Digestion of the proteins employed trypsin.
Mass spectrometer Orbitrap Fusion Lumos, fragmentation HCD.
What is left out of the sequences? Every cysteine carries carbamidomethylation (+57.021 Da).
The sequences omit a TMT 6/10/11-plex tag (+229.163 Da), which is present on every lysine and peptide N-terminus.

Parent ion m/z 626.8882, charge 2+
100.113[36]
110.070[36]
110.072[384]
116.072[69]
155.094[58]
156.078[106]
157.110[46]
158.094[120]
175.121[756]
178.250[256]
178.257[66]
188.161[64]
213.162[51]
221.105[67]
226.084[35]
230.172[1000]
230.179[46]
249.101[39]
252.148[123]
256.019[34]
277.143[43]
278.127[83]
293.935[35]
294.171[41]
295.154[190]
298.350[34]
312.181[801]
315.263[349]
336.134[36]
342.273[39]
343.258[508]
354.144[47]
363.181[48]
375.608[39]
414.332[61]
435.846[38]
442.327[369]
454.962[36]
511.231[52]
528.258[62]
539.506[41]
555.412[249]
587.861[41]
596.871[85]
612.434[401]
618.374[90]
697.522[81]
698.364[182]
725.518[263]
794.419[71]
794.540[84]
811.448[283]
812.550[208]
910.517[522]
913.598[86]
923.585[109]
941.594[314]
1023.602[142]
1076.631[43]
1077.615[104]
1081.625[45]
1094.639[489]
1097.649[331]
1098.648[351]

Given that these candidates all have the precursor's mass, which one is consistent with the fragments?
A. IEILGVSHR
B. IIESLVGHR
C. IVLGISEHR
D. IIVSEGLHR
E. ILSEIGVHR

Answer C: IVLGISEHR.

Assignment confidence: confident, 99%
Peak identities:
175.121 y1
312.181 y2
528.258 y4
698.364 y6
811.448 y7
910.517 y8
343.258 b1
442.327 b2
555.412 b3
612.434 b4
725.518 b5
812.550 b6
941.594 b7
157.110 y1-H2O
158.094 y1-NH3
294.171 y2-H2O
295.154 y2-NH3
511.231 y4-NH3
794.419 y7-NH3
794.540 b6-H2O
923.585 b7-H2O
315.263 a1
414.332 a2
697.522 a5
913.598 a7
618.374 parent-NH3^2
213.162 internal-VL
336.134 internal-SEH-H2O
354.144 internal-SEH
110.072 imm. H
230.172 intact tag